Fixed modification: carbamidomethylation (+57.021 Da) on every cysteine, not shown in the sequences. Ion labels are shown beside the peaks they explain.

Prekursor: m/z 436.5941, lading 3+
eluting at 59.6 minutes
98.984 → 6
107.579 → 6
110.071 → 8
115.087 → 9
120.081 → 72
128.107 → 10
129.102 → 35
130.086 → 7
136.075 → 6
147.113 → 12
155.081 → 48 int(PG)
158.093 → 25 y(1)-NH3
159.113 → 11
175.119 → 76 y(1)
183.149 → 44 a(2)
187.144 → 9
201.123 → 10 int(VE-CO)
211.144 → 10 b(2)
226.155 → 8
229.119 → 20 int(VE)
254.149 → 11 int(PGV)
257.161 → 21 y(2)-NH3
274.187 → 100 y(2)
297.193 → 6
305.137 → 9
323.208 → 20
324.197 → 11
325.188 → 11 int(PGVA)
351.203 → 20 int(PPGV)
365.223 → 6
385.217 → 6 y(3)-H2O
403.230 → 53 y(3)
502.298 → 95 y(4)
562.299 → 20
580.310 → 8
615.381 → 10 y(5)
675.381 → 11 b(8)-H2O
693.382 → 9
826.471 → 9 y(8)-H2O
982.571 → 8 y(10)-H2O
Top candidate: LPPGVAGTIVEVR
Confidence: very high, 99%
Modifications: none; Molecular formula: C59H102N16O17; Calculated monoisotopic mass: 1306.7609 Da; Precursor error: -0.3 ppm; Share of listed intensity explained: 67%; Source protein: DNA-directed RNA polymerase subunit beta (rpoB, N0BCF3); Position in protein: 928-940; Measured neutral mass: 1306.760 Da; Stretches of unproven order: L1-P2, P3-T8

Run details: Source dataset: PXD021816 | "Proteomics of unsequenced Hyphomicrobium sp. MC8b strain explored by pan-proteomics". The biological source of the sample is Hyphomicrobium sp. MC8b. Differential label-free shotgun proteomics of the unsequenced dichloromethane-degrading bacterium Hyphomicrobium sp. MC8b grown with dichloromethane or methanol as sole carbon source (five biological replicates each in the study), searched against a pan-proteome database of 13 Hyphomicrobium genomes. The aim was to identify proteins needed for dichloromethane degradation, notably the DcmA dehalogenase. Recorded for this sample: strain: MC8b; material: cells; medium: mineral minimal medium; time: exponential phase; genome: PRJEB40967. Peptides were produced with trypsin as the protease. MS instrument: Q Exactive HF.